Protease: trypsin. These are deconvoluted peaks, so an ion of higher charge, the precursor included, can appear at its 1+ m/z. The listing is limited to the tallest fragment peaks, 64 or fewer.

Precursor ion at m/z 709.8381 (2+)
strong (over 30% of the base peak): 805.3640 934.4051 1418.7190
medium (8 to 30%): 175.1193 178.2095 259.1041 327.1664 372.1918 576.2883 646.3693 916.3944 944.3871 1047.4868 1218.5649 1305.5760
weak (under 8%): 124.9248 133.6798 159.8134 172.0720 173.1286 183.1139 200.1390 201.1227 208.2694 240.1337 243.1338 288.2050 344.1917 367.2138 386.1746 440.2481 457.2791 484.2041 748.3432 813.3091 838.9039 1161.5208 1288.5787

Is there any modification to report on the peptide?
Yes. To be listed: carbamidomethylation on C10.

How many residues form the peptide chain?
13 residues long.

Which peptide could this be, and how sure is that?
ISGNLEGGDC(cam)QLR, 0.99

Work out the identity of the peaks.
805.3640: y7+, 934.4051: y8+, 1047.4868: y9+, 916.3944: y8-H2O+, 1305.5760: y12+, 372.1918: b4+, 576.2883: y4+, 1218.5649: y11+, 259.1041: internal SGN, 175.1193: y1+, 748.3432: y6+, 1161.5208: y10+, 240.1337: b3-H2O+, 344.1917: a4+, 1288.5787: y12-NH3+, 172.0720: internal GN, 243.1338: internal LE, 173.1286: a2+, 201.1227: b2+, 288.2050: y2+, 183.1139: b2-H2O+

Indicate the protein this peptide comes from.
BRISC and BRCA1-A complex member 2 (LOC113495474, A0A7E5VP06, Trichoplusia ni), residues 41 to 53.

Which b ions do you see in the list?
b2 and b4.